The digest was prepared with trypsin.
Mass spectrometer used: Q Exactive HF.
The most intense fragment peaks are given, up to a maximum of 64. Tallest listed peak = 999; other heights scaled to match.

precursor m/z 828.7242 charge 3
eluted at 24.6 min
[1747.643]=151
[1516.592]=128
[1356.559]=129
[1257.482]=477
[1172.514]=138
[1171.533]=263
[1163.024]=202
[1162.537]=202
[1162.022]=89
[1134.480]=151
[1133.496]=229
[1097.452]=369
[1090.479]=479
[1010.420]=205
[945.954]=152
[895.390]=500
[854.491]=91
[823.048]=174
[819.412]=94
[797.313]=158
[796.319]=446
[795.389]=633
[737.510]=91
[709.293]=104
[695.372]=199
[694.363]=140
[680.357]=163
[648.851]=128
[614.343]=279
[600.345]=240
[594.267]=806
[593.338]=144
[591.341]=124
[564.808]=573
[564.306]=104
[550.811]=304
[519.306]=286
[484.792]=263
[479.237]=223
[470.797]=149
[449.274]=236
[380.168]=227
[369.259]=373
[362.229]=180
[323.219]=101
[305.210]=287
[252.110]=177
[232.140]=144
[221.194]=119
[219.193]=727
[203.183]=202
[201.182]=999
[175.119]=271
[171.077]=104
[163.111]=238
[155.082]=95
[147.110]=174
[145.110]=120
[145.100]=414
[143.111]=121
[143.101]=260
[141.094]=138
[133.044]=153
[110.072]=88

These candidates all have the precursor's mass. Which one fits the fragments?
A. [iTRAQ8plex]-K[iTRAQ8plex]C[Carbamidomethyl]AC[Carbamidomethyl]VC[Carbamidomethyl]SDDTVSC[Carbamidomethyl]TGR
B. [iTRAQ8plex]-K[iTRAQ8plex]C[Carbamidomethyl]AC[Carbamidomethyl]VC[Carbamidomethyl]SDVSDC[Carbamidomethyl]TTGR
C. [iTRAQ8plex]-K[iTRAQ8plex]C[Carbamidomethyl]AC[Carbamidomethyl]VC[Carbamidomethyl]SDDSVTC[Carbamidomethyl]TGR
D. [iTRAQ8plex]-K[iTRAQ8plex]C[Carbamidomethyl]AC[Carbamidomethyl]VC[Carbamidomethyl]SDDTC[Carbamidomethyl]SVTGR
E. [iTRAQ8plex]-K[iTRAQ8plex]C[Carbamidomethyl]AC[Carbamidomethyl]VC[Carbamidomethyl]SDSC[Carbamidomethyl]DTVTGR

Best fit: B
The number of matched b and y ions is 17 for A, 21 for B, 19 for C, 17 for D and 17 for E.

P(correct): 99%
Assignments: {"175.12": "y1+", "232.14": "y2+", "594.27": "y5+", "709.29": "y6+", "796.32": "y7+", "895.39": "y8+", "1010.42": "y9+", "1097.45": "y10+", "1257.48": "y11+", "1356.56": "y12+", "1516.59": "y13+", "1747.64": "y15+", "737.51": "b1+", "369.26": "b1++", "449.27": "b2++", "484.79": "b3++", "564.81": "b4++", "614.34": "b5++", "694.36": "b6++", "795.39": "b8++", "945.95": "b11++", "823.05": "precursor-NH3+++", "133.04": "imm(C(cam))", "305.21": "cleaved tag"}